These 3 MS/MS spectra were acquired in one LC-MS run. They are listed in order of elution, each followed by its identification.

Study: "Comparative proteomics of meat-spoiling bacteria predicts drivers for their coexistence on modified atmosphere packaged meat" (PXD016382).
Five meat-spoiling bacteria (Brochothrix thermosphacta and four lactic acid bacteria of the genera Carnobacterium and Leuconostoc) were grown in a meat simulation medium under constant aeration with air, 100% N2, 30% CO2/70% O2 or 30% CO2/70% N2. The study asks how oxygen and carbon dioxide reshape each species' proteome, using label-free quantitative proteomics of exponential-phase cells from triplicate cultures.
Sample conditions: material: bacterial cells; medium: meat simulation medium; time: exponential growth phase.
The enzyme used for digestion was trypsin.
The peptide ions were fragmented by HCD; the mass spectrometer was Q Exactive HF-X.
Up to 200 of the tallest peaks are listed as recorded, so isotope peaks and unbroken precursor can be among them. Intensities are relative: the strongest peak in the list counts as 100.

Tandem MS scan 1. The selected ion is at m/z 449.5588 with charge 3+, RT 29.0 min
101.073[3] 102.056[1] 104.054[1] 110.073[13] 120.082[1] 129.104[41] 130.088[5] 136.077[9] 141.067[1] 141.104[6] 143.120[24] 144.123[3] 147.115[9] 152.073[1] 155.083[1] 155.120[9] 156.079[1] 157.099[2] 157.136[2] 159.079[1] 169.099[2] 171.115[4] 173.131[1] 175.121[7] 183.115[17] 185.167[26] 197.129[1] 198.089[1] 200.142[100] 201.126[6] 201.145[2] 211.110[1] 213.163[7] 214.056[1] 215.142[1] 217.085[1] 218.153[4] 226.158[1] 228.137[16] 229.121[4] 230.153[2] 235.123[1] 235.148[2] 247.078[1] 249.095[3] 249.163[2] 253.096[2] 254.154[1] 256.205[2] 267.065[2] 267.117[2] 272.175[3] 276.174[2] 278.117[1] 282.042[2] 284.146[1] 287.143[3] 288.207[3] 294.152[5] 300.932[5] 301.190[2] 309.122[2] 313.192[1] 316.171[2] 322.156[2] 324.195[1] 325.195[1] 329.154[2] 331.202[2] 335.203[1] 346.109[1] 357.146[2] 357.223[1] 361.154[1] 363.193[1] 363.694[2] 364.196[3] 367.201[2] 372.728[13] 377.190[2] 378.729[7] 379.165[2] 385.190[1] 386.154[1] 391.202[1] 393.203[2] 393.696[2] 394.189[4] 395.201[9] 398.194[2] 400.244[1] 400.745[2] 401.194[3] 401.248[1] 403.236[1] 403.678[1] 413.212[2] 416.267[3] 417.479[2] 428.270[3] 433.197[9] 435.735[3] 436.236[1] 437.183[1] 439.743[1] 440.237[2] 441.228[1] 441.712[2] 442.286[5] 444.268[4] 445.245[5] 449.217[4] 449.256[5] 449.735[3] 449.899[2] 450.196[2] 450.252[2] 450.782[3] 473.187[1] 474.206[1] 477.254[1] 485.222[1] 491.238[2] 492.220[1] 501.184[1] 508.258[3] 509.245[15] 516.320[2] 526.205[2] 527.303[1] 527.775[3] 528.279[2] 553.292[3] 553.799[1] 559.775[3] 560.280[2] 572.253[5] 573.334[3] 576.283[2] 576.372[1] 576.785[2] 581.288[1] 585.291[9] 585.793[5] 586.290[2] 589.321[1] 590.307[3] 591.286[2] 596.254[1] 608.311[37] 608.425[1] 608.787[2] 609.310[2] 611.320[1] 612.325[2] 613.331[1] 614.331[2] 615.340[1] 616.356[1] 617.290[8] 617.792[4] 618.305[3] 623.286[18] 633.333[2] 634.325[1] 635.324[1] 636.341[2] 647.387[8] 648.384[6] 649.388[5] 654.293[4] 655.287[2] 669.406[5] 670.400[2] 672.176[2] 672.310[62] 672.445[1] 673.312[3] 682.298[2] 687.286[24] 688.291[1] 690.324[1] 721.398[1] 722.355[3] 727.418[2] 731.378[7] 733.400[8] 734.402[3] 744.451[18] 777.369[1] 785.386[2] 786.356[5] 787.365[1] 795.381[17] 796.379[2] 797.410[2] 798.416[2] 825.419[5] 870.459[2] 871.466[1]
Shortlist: {"LDTM[+15.9949]HPSM[+15.9949]LAAK": "90%"}
Peak identities: 147.115 y1; 218.153 y2; 636.341 y6; 733.400 y7; 367.201 y7(2+); 870.459 y8; 435.735 y8(2+); 509.245 y9(2+); 559.775 y10(2+); 617.290 y11(2+); 229.121 b2; 129.104 y1-H2O; 130.088 y1-NH3; 200.142 y2-H2O; 335.203 y7-CH4SO(2+); 477.254 y9-CH4SO(2+); 527.775 y10-CH4SO(2+); 585.291 y11-CH4SO(2+); 608.787 y11-NH3(2+); 211.110 b2-H2O; 596.254 b5-H2O; 201.126 a2; 104.054 imm(M); 110.073 imm(H); 201.145 y2-H2O M+1; 436.236 y8(2+) M+1; 528.279 y10-CH4SO(2+) M+1; 560.280 y10(2+) M+1; 585.793 y11-CH4SO(2+) M+1; 586.290 y11-CH4SO(2+) M+2; 617.792 y11(2+) M+1; 734.402 y7 M+1; 871.466 y8 M+1

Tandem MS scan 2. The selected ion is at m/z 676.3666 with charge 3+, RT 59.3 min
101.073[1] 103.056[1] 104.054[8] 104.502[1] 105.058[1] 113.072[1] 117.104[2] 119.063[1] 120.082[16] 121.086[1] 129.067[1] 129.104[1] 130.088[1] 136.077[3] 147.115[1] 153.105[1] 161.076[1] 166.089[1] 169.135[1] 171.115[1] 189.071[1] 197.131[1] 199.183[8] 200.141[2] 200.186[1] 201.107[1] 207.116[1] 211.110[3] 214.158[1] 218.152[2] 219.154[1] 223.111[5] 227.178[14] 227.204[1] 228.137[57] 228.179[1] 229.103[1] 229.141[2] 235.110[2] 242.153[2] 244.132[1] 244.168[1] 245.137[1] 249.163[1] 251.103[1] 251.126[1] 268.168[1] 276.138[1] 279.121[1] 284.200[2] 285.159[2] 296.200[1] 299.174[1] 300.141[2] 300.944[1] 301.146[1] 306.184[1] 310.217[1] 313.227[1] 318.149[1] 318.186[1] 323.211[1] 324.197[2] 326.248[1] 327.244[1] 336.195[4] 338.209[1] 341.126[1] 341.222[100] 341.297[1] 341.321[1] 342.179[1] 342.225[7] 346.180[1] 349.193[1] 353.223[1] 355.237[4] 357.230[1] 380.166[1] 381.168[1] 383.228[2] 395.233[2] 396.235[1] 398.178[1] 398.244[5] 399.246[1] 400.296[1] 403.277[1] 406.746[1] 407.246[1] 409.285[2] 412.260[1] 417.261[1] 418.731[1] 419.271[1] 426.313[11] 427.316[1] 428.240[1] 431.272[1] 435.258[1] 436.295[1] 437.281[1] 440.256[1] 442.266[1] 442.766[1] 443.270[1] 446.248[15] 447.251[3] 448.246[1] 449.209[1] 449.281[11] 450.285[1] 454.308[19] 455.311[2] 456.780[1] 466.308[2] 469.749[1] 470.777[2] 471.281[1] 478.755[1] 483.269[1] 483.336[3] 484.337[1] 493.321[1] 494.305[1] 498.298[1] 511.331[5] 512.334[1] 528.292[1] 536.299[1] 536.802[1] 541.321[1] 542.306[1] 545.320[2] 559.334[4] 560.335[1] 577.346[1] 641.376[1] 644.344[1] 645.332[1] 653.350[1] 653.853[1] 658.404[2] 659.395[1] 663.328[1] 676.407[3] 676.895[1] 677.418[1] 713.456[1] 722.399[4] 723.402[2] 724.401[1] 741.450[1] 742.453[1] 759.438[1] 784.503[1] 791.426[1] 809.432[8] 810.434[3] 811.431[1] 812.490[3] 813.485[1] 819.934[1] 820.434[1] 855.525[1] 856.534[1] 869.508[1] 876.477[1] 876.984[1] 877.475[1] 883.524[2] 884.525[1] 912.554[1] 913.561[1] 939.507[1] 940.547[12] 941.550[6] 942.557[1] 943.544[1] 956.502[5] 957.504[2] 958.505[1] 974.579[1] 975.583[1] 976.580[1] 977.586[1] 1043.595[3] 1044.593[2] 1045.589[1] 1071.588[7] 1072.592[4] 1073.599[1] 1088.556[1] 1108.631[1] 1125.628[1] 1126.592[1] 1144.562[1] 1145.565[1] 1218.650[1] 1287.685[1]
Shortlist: {"AGFIRPVAAGMFSYLPMAK": "99%"}
Peak identities: 147.115 y1; 218.152 y2; 349.193 y3; 446.248 y4; 559.334 y5; 722.399 y6; 809.432 y7; 956.502 y8; 478.755 y8(2+); 1144.562 y10; 819.934 y15(2+); 876.477 y16(2+); 129.067 b2; 276.138 b3; 545.320 b5; 741.450 b7; 812.490 b8; 406.746 b8(2+); 883.524 b9; 442.266 b9(2+); 940.547 b10; 470.777 b10(2+); 1071.588 b11; 536.299 b11(2+); 1218.650 b12; 653.350 b13(2+); 791.426 b15(2+); 129.104 y1-H2O; 130.088 y1-NH3; 200.141 y2-H2O; 428.240 y4-H2O; 542.306 y5-NH3; 469.749 y8-H2O(2+); 1287.685 b13-H2O; 644.344 b13-H2O(2+); 101.073 a2; 713.456 a7; 855.525 a9; 912.554 a10; 1043.595 a11; 242.153 int VAA; 268.168 int PVA; 299.174 int VAAG; 300.141 int PMA; 318.186 int GFI; 380.166 int FSY-H2O; 398.178 int FSY; 104.054 imm(M); 120.082 imm(F); 136.077 imm(Y); 105.058 imm(M) M+1; 121.086 imm(F) M+1; 219.154 y2 M+1; 301.146 int PMA M+1; 381.168 int FSY-H2O M+1; 407.246 b8(2+) M+1; 442.766 b9(2+) M+1; 443.270 b9(2+) M+2; 447.251 y4 M+1; 471.281 b10(2+) M+1; 536.802 b11(2+) M+1; 560.335 y5 M+1; 653.853 b13(2+) M+1; 723.402 y6 M+1; 724.401 y6 M+2; 742.453 b7 M+1; 810.434 y7 M+1; 811.431 y7 M+2; 820.434 y15(2+) M+1; 856.534 a9 M+1; 876.984 y16(2+) M+1; 884.525 b9 M+1; 913.561 a10 M+1; 941.550 b10 M+1; 942.557 b10 M+2; 957.504 y8 M+1; 958.505 y8 M+2; 1044.593 a11 M+1; 1045.589 a11 M+2; 1072.592 b11 M+1; 1073.599 b11 M+2; 1145.565 y10 M+1

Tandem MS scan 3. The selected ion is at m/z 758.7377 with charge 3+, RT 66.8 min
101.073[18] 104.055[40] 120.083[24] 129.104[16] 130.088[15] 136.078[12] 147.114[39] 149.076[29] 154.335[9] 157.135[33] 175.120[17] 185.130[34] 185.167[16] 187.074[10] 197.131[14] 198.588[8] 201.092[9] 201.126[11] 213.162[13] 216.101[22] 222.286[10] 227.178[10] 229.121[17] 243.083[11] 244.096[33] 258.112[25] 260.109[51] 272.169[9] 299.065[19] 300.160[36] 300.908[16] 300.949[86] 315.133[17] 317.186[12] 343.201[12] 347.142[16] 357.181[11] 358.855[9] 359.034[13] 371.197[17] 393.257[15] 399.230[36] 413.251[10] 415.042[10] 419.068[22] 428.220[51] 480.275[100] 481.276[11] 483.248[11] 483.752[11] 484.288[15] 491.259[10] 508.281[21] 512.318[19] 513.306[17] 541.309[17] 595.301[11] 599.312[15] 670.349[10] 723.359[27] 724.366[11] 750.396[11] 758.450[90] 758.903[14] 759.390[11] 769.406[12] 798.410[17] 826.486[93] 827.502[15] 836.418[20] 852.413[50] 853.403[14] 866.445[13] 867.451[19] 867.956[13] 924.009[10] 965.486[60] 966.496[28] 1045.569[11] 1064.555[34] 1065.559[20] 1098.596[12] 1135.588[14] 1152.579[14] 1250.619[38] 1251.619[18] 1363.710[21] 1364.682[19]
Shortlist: {"IADQIADAILDAVLEQDPHAR": "99%"}
Peak identities: 175.120 y1; 480.275 y4; 595.301 y5; 723.359 y6; 852.413 y7; 965.486 y8; 483.248 y8(2+); 1064.555 y9; 1135.588 y10; 1250.619 y11; 1363.710 y12; 867.451 y16(2+); 924.009 y17(2+); 185.130 b2; 300.160 b3; 428.220 b4; 541.309 b5; 798.410 b8; 157.135 a2; 513.306 a5; 258.112 int ADA; 315.133 int ADQ; 357.181 int DQI; 371.197 int LEQ; 399.230 int LDAV; 101.073 imm(Q); 481.276 y4 M+1; 483.752 y8(2+) M+1; 724.366 y6 M+1; 867.956 y16(2+) M+1; 966.496 y8 M+1; 1065.559 y9 M+1; 1251.619 y11 M+1